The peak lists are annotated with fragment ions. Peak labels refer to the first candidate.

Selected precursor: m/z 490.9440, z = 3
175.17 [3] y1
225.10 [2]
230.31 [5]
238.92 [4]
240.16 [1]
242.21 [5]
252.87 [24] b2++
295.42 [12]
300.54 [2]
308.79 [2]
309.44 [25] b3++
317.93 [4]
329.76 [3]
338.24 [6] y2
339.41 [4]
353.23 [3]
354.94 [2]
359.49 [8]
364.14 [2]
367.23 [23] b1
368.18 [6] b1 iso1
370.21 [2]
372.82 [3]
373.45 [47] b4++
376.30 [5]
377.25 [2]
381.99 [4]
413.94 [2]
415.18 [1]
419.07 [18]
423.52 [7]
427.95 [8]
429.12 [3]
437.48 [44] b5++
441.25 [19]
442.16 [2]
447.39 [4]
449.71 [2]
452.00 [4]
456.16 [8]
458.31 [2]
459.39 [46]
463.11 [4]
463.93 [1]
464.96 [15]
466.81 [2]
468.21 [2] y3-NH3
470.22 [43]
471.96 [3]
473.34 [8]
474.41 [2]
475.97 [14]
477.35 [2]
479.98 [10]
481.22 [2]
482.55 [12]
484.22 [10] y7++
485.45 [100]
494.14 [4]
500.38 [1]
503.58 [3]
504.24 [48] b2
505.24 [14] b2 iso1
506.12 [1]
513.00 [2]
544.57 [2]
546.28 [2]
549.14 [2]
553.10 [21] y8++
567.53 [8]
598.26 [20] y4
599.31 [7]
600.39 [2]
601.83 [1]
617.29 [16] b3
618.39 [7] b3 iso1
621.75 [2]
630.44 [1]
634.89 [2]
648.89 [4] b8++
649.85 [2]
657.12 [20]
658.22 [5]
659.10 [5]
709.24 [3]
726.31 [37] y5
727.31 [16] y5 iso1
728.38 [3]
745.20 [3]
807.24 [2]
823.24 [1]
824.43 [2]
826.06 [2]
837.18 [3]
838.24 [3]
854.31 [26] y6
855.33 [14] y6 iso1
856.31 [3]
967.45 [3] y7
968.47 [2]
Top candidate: (+229.16)-HHLQQLFYR, 0.99
Chemical formula: C66[13C]4H104N19[15N]O15 | Calculated monoisotopic mass: 1469.8095 Da | Precursor mass error: +0.5 ppm | Backbone bonds with an ion: 7 of 8 | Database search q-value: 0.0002 | Neutral mass: 1469.810 Da

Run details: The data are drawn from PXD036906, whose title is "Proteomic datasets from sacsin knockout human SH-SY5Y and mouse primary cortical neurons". The specimen is from Mus musculus. Proteins were cut into peptides with trypsin. Acquired with CID fragmentation. The fragment scans are low resolution (about ±0.5 m/z).